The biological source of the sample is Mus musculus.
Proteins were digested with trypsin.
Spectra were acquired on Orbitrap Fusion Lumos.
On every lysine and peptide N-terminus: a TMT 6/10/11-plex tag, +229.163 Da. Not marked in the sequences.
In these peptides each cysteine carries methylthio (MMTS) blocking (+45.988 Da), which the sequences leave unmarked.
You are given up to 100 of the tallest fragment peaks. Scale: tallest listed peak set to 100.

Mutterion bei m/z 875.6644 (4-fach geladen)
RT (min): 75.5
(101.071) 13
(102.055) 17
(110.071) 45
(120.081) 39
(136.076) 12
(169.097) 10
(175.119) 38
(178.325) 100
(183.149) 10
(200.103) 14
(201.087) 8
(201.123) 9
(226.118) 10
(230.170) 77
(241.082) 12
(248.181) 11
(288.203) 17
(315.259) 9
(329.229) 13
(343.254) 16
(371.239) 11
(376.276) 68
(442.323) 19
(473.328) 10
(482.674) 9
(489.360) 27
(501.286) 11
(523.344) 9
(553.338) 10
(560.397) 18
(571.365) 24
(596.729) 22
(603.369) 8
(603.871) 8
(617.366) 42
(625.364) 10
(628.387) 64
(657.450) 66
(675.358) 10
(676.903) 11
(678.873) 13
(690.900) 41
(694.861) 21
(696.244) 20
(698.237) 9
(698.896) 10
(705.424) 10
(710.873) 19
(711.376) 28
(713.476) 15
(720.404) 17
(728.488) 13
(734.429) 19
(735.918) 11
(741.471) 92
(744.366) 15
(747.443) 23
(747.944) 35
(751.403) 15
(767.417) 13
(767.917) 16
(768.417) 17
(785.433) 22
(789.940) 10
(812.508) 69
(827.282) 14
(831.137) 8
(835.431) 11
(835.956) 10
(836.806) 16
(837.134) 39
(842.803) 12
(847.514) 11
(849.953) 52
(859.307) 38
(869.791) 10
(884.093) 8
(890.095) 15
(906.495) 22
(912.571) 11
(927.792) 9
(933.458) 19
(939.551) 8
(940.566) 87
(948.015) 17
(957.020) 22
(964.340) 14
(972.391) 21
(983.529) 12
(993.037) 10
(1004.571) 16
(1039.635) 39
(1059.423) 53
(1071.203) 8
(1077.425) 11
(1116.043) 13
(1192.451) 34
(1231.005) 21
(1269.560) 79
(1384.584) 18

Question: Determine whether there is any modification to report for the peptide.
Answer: None.

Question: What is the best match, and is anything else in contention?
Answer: LVEGLAQVPQGHCEEHLDPLSIYCEQDR (confidence 99%)

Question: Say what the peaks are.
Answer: y1+ (175.12) | y5+ (696.24) | y6+ (859.31) | y7+ (972.39) | y8+ (1059.42) | y10+ (1269.56) | y11+ (1384.58) | y20++ (1231.01) | b1+ (343.25) | b2+ (442.32) | b3+ (571.37) | b4+ (628.39) | b5+ (741.47) | b6+ (812.51) | b7+ (940.57) | b8+ (1039.64) | b15++ (933.46) | b18++ (1116.04) | b18+++ (744.37) | a1+ (315.26) | a5+ (713.48) | a7+ (912.57) | int(PQGHCE) (698.24) | Q immonium (101.07) | E immonium (102.06) | H immonium (110.07) | Y immonium (136.08) | intact tag (230.17)

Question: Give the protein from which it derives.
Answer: Tripartite motif-containing protein 72 (Trim72, Q1XH17), residues 74 to 101.